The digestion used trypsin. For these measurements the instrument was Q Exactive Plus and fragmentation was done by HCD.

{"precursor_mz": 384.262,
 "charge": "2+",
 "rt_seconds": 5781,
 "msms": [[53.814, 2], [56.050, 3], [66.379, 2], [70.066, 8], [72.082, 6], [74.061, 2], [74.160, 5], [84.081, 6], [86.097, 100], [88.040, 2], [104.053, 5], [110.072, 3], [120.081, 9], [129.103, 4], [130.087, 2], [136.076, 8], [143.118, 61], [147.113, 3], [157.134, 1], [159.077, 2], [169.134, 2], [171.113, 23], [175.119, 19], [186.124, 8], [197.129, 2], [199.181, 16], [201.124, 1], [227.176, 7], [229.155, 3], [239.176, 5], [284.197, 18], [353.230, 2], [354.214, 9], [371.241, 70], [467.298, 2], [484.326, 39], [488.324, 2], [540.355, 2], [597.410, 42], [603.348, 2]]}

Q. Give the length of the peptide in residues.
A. Length: 7 residues.

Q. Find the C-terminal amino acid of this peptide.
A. The residue is arginine (R).

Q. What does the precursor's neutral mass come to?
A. First m/z − 1.00728, then × 2: 766.509 Da.

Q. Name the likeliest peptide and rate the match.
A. GLLLPVR
Match confidence: fairly high
Next best: nothing close

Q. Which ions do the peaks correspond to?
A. 70.066 imm(P) | 72.082 imm(V) | 86.097 imm(L/I) | 143.118 a2+ | 169.134 int(PV-CO) | 171.113 b2+ | 175.119 y1+ | 197.129 int(PV) | 199.181 int(LL-CO) | 227.176 int(LL) | 284.197 b3+ | 353.230 y3-H2O+ | 354.214 y3-NH3+ | 371.241 y3+ | 467.298 y4-NH3+ | 484.326 y4+ | 597.410 y5+

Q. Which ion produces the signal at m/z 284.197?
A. m/z 284.197 is due to b3+, that is, the first 3 residues (GLL), charge 1+.

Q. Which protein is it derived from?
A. Testis-expressed protein 10 (Tex10, Q3URQ0), residues 513 to 519.

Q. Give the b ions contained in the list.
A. b2 and b3.

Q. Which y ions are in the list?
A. y1, y3, y4 and y5.